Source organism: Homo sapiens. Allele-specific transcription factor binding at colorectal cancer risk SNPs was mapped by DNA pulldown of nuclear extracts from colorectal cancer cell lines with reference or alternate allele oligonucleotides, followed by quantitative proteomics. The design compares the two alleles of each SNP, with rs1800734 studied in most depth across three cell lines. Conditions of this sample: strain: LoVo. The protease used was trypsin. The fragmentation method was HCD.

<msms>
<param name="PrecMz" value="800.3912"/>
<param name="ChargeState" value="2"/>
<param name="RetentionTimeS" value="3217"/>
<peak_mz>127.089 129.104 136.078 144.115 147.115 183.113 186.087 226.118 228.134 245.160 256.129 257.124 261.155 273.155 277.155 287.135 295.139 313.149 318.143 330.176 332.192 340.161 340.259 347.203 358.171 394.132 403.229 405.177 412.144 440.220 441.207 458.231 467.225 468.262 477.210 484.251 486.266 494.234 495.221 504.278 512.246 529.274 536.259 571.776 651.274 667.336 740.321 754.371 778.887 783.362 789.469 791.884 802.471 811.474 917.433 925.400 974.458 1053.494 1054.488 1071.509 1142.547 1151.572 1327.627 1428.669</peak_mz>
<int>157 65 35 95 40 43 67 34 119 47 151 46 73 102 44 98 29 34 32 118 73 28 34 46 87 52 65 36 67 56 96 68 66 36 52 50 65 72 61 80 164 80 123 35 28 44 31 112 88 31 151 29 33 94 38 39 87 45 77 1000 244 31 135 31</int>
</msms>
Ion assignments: 1071.51 y_10 | 1142.55 y_11 | 512.25 b_5-NH3 | 256.13 b_2-NH3 | 1327.63 y_13 | 536.26 y_10²⁺ | 330.18 b_3 | 754.37 y_7 | 273.16 b_2 | 287.14 internal-TGQ | 441.21 b_4-NH3 | 144.12 a_1 | 974.46 y_9 | 358.17 internal-TGQA | 529.27 b_5 | 504.28 y_5 | 1054.49 y_10-NH3 | 261.16 y_2 | 332.19 y_3 | 458.23 b_4 | 186.09 internal-GQ | 467.23 b_9²⁺ | 486.27 y_5-H2O | 403.23 y_4 | 440.22 b_4-H2O | 245.16 a_2 | 257.12 internal-GQA | 1053.49 y_10-H2O | 667.34 y_6 | 147.12 y_1 | 917.43 y_8 | 405.18 internal-PGYS | 136.08 imm Y | 571.78 y_11²⁺ | 226.12 internal-APG | 313.15 b_3-NH3 | 318.14 internal-PGY | 1428.67 y_14 | 791.88 precursor-NH3²⁺
Assignment: [Carbamyl]-KTGQAPGYSYTAANK
Certainty: confident
Modifications: carbamylation on the N-terminus | Molecular formula: C69H106N20O24 | Calculated mass: 1598.7689 Da | Explained intensity: 72% | Bond coverage: 14 of 14 | Taxon: Homo sapiens | Residues the ladder does not order: none